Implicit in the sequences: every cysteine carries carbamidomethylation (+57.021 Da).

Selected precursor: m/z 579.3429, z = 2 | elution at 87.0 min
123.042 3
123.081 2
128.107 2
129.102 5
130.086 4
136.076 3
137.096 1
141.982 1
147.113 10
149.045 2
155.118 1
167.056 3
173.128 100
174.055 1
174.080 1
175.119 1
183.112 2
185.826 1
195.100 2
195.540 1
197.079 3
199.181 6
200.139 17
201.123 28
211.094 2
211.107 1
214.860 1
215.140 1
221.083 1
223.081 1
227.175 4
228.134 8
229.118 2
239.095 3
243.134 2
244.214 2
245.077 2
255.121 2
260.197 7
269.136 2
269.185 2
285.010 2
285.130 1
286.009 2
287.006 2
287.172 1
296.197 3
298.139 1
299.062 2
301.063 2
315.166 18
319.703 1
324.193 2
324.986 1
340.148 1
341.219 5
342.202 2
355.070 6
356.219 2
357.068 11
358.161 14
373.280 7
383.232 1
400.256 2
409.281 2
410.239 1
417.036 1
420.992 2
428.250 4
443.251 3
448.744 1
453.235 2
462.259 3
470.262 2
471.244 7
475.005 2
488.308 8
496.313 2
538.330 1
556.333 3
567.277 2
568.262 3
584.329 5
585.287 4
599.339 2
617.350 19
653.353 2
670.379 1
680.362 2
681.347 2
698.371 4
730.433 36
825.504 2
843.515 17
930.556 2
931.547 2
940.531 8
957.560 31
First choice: SLNLLEDLLK (prob. 0.99)
Modifications: none | Chemical formula: C52H92N12O17 | Calculated monoisotopic mass: 1156.6703 Da | Matched intensity: 75% | Cleavages seen: 8 of 9 | Protein: CCR4-not transcription complex (EHI_178720, C4LUT6) | Residues: 1893-1902 | Protein's organism: Entamoeba histolytica | Observed mass: 1156.671 Da | Order taken from the database: S1-L2
Fragment annotation: y1-H2O+ = 129.102; y1-NH3+ = 130.086; y1+ = 147.113; a2+ = 173.128; b2-H2O+ = 183.112; LL-CO internal = 199.181; LN-CO internal = 200.139; b2+ = 201.123; LE-CO internal = 215.140; LL internal = 227.175; LN internal = 228.134; DL internal = 229.118; LE internal = 243.134; ED internal = 245.077; y2+ = 260.197; a3+ = 287.172; b3-NH3+ = 298.139; b3+ = 315.166; LED-H2O internal = 340.148; LNL internal = 341.219; DLL internal = 342.202; LLE internal = 356.219; LED internal = 358.161; y3+ = 373.280; a4+ = 400.256; b4-H2O+ = 410.239; b4+ = 428.250; NLLE internal = 470.262; LLED internal = 471.244; y4+ = 488.308; y5-H2O+ = 599.339; y5+ = 617.350; b6-NH3+ = 653.353; b6+ = 670.379; y6+ = 730.433; y7-H2O+ = 825.504; y7+ = 843.515; y8-NH3+ = 940.531; y8+ = 957.560

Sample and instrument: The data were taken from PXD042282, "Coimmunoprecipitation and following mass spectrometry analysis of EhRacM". The sample was obtained from Entamoeba histolytica HM-1:IMSS. Recorded for this sample: strain: HM-1:IMSS; material: trophozoites; genotype: HA-EhRacM overexpression; treatment: DSP crosslinking; medium: BIS medium; extract: anti-HA co-immunoprecipitation eluate. Proteins were cut into peptides with trypsin. Instrument for these spectra: Orbitrap Fusion Lumos.